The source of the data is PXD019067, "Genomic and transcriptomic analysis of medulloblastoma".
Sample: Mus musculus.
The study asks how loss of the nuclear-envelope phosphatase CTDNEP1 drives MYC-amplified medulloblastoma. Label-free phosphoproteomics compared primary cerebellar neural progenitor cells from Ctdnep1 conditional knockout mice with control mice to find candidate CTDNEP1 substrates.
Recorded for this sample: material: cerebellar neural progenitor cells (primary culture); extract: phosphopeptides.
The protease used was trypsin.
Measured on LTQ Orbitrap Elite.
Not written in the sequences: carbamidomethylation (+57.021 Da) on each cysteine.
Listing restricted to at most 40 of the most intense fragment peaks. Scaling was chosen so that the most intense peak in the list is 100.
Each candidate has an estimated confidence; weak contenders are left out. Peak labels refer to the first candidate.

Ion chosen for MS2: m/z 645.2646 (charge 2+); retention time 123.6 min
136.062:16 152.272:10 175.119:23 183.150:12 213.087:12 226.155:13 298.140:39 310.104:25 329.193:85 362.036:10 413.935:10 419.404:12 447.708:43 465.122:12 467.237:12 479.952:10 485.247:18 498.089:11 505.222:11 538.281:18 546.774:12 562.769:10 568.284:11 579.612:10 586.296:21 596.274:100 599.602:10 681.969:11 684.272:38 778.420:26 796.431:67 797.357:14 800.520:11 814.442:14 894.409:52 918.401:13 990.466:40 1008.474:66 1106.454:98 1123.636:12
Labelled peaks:
* 175.119 = y1 +R
* 329.193 = y3 +PG
* 684.272 = y6 +TSS(ph)
* 797.357 = y7 +L
* 894.409 = y8 +P
* 447.708 = y8²⁺
* 505.222 = y9²⁺ +D
* 485.247 = y5-H3PO4
* 586.296 = y6-H3PO4
* 796.431 = y8-H3PO4
* 298.140 = b3-H3PO4
* 596.274 = precursor-H3PO4²⁺
* 213.087 = int DP
Best hit: IS(ph)DPLTSS(ph)PGR
P(correct): 0.90
Other possibilities: IS(ph)DPLTS(ph)SPGR (0.05)
The doubt is over which residue is modified.
PTMs: phosphorylation on S2 and phosphorylation on S8 | Molecular formula: C47H82N14O24P2 | Calculated mass: 1288.5102 Da | Mass error: +3.5 ppm | Matched intensity: 50% | Source protein: DNA replication licensing factor MCM2 (Mcm2, P97310) | Species: Mus musculus | Neutral mass: 1288.515 Da | Order not fixed by the main ion series: I1-S2, T6-S8, P9-G10